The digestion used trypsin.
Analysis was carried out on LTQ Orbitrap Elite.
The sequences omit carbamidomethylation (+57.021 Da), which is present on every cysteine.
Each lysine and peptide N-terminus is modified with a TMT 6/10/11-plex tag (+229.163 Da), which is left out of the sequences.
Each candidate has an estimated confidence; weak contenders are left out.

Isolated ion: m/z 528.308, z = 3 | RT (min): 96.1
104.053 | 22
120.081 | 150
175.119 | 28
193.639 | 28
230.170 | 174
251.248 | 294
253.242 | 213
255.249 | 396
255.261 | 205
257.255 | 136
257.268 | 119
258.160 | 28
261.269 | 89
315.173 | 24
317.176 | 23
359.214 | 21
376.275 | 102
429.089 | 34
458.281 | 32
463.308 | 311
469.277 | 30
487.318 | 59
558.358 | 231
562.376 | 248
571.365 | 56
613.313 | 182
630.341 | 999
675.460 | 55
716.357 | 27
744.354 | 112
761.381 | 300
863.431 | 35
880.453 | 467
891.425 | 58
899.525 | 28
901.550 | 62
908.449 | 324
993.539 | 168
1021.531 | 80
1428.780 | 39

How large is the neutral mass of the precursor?
That works out to 1581.902 Da: (m/z − 1.00728) × 3.

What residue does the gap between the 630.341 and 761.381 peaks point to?
Spacing 131.040 -> methionine (M), residue mass 131.040.

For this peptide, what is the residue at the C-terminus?
Lysine (K)

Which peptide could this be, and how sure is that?
REDMFIVSK - confident

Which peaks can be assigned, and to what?
imm. M at 104.053, imm. F at 120.081, b1²⁺ at 193.639, cleaved tag at 230.170, b2²⁺ at 258.160, y1 at 376.275, y2 at 463.308, a2 at 487.318, y3 at 562.376, b3-NH3 at 613.313, b3 at 630.341, y4 at 675.460, b4-NH3 at 744.354, b4 at 761.381, a5 at 880.453, b5-NH3 at 891.425, b5 at 908.449, a6 at 993.539, b6 at 1021.531